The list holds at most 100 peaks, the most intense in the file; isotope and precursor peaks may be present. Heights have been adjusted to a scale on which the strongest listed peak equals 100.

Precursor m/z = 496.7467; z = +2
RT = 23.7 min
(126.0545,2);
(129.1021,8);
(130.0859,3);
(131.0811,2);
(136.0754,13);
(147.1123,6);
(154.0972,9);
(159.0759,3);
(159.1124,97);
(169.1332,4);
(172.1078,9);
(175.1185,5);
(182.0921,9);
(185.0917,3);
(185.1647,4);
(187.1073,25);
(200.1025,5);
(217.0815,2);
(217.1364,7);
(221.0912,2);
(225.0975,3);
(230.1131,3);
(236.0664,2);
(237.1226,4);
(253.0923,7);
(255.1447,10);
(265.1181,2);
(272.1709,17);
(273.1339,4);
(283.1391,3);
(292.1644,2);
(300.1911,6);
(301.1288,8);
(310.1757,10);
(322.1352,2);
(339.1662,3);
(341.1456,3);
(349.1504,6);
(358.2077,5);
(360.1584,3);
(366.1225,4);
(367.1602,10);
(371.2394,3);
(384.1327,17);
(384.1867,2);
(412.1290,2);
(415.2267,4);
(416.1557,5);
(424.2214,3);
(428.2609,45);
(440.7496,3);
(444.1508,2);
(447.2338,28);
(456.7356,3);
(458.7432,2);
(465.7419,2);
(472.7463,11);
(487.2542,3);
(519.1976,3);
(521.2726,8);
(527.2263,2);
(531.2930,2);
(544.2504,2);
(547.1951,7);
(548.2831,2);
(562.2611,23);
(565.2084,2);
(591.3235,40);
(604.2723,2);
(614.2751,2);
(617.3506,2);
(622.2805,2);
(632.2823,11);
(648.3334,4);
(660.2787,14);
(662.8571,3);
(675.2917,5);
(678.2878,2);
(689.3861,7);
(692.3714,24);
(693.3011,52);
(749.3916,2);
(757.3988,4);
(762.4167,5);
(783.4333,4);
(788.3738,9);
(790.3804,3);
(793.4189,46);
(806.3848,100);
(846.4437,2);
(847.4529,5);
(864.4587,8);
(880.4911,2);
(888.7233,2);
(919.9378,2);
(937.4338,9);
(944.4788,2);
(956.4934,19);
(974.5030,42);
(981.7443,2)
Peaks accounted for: 129.1021: y_1-H2O, 130.0859: y_1-NH3, 136.0754: immonium Y, 147.1123: y_1, 159.1124: a_2, 187.1073: b_2, 292.1644: y_2-H2O, 300.1911: b_3, 310.1757: y_2, 360.1584: int IMD, 384.1327: int MDH, 416.1557: int DHY, 447.2338: y_3, 544.2504: y_4-H2O, 547.1951: int MDHY, 562.2611: y_4, 675.2917: y_5-H2O, 693.3011: y_5, 788.3738: y_6-H2O, 806.3848: y_6
Candidate: SVIMDHYK - 99%
Elemental formula: C44H69N11O13S
Calculated mass: 991.4797 Da
Mass error: -0.9 ppm
Backbone bonds with an ion: 6 of 7
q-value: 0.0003
Order taken from the database: S1-V2
Probably co-isolated: QATTYGVPR (2+, m/z 496.76): 175.1185: y_1, 200.1025: b_2, 272.1709: y_2, 371.2394: y_3, 428.2609: y_4, 591.3235: y_5, 622.2805: b_6, 692.3714: y_6, 793.4189: y_7, 864.4587: y_8

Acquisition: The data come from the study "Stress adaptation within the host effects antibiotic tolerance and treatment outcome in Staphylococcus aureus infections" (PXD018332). Species sampled: Staphylococcus aureus. Sample conditions: extract: insoluble protein fraction, trypsin digest. The digestion used trypsin. The mass spectrometer used for acquisition was Q Exactive.